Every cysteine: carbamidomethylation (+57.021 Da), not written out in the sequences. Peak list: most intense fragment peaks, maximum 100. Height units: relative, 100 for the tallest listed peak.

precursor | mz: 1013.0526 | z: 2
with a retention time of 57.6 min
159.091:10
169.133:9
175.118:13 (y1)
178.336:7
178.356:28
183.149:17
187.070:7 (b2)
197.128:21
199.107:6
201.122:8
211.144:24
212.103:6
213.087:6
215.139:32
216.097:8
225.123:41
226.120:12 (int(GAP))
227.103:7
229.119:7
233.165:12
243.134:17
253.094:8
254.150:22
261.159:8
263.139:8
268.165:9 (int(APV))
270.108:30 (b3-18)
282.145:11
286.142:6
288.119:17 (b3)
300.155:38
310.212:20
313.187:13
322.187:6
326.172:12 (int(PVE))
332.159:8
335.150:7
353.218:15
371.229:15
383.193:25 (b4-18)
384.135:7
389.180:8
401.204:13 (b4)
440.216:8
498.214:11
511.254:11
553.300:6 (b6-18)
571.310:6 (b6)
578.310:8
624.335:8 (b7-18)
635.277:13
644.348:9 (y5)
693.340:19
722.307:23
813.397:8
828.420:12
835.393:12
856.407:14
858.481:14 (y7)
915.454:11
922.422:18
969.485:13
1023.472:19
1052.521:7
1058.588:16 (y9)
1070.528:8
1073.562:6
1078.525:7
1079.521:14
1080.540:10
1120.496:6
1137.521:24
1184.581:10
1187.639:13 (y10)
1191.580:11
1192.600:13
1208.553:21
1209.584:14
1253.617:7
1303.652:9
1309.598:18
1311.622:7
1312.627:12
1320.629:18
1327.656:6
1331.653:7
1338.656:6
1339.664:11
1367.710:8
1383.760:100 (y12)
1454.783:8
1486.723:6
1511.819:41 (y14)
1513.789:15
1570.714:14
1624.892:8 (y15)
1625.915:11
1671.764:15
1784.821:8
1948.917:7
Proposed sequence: DATLLGAPVESLTLNQQVR, secure
Mods: none; Monoisotopic mass: 2024.0902 Da; Explained intensity: 26%; Bond coverage: 11 of 18; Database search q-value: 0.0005; Precursor neutral mass: 2024.091 Da; Termini: one end was not made by the enzyme; Order not fixed by the main ion series: D1-A2, P8-V9, S11-L12, T13-L14, N15-V18

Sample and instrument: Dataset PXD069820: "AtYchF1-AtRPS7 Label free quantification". The sample was obtained from Arabidopsis thaliana. Conditions of this sample: material: whole seedlings; time: 11 days old. The digestion used trypsin. Mass spectrometer Orbitrap Fusion Lumos, fragmentation HCD.